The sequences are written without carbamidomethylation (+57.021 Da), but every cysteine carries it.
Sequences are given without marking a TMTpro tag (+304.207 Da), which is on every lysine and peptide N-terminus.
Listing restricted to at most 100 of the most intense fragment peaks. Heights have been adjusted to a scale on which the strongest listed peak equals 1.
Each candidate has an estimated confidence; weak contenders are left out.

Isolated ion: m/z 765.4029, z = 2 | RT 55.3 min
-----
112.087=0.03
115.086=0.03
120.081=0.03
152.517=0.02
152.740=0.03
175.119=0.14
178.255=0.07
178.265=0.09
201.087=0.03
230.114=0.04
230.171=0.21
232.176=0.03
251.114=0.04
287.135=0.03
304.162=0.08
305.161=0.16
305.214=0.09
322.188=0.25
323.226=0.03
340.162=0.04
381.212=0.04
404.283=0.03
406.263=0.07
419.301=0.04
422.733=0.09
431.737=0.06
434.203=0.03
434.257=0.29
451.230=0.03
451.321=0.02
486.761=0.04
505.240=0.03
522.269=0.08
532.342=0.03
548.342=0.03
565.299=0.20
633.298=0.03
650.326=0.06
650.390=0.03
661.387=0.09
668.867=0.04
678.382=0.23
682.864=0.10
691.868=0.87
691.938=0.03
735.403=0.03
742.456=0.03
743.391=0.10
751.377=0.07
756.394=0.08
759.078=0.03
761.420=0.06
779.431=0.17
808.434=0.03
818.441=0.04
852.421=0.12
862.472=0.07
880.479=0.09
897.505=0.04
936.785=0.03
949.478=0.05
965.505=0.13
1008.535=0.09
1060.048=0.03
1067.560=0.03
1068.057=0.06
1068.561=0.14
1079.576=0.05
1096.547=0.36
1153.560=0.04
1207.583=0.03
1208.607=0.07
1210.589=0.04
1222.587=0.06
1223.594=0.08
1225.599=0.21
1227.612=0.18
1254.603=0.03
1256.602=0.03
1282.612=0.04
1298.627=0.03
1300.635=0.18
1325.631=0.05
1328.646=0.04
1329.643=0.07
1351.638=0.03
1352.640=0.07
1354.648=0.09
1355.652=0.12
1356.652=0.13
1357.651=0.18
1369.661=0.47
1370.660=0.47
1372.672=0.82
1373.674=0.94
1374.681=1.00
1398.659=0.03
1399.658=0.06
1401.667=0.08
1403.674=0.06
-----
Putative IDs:
1) EMLTTQAERF (confidence 0.99)
Modified residues: only the fixed ones
Molecular formula: C60[13C]7H109N15[15N]2O21S
Theoretical neutral mass: 1528.7880 Da
Error: +2.1 ppm
Share of listed intensity explained: 27%
Backbone bonds with an ion: 9 of 9
Protein: Myosin regulatory light chain 2, ventricular/cardiac muscle isoform (Myl2, P51667)
Residues: 121-130
Organism: Mus musculus
Residues the ladder does not order: none
Identified fragments: 112.087: immonium R-NH3 | 120.081: immonium F | 305.161: y2-NH3+ | 305.214: whole tag | 322.188: y2+ | 406.263: a1+ | 434.203: y3-NH3+ | 434.257: b1+ | 451.230: y3+ | 505.240: y4-NH3+ | 522.269: y4+ | 565.299: b2+ | 633.298: y5-NH3+ | 650.326: y5+ | 650.390: a3+ | 678.382: b3+ | 682.864: b9++ | 751.377: y6+ | 756.394: p-H2O++ | 761.420: b4-H2O+ | 779.431: b4+ | 852.421: y7+ | 862.472: b5-H2O+ | 880.479: b5+ | 965.505: y8+ | 1008.535: b6+ | 1079.576: b7+ | 1096.547: y9+ | 1208.607: b8+

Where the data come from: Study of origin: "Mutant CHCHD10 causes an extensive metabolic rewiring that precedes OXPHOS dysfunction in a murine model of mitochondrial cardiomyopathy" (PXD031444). Origin (species): Mus musculus. Sample conditions: material: heart. The peptides result from digestion with trypsin. For these measurements the instrument was Orbitrap Fusion Lumos and fragmentation was done by HCD.